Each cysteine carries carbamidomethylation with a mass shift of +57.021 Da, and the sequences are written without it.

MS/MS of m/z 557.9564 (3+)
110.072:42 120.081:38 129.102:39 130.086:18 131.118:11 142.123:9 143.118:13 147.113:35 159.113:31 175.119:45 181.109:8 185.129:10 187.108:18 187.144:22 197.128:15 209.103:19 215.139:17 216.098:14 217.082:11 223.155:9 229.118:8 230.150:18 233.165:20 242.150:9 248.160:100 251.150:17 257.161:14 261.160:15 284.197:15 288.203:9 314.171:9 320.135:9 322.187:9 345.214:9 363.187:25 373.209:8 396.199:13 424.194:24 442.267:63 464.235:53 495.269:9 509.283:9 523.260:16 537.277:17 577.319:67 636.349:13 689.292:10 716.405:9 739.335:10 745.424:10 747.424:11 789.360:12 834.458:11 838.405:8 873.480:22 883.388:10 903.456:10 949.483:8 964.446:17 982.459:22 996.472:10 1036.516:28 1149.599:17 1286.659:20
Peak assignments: 110.072 = imm(H), 129.102 = y1-H2O, 130.086 = y1-NH3, 147.113 = y1, 159.113 = a2, 181.109 = internal-AH-CO, 187.108 = b2, 187.144 = internal-LT-CO, 197.128 = internal-LT-H2O, 209.103 = internal-AH, 215.139 = internal-LT, 216.098 = internal-SQ, 217.082 = internal-TD, 223.155 = internal-HL-CO, 230.150 = y2-H2O, 248.160 = y2, 251.150 = internal-HL, 284.197 = internal-GIL, 322.187 = internal-AHL, 363.187 = y3, 424.194 = internal-SQAH, 464.235 = y4, 495.269 = a5, 523.260 = b5, 577.319 = y5, 636.349 = b6, 747.424 = y7, 834.458 = y8, 838.405 = b8, 949.483 = y9, 964.446 = b10-H2O, 982.459 = b10, 1036.516 = y10, 1149.599 = y11, 1286.659 = y12
Top candidate: VSQAHLSDSGILTDTK 0.99
Modifications: none
Chemical formula: C70H118N20O27
Monoisotopic mass: 1670.8475 Da
Precursor error: -0.1 ppm
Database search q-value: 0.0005
Observed mass: 1670.847 Da
Termini: one end was not made by the enzyme
Order not fixed by the main ion series: V1-S2, Q3-A4

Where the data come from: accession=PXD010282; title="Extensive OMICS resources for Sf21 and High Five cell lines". The study covers Spodoptera frugiperda and Trichoplusia ni. Conditions of this sample: strain: Sf21; material: cells; extract: tryptic peptides, high pH reversed-phase prefractionated; method: MaxQuant Andromeda peak list, HCD FTMS. The protease used was trypsin. Fragments with a clear isotope pattern were recalculated as singly charged ions.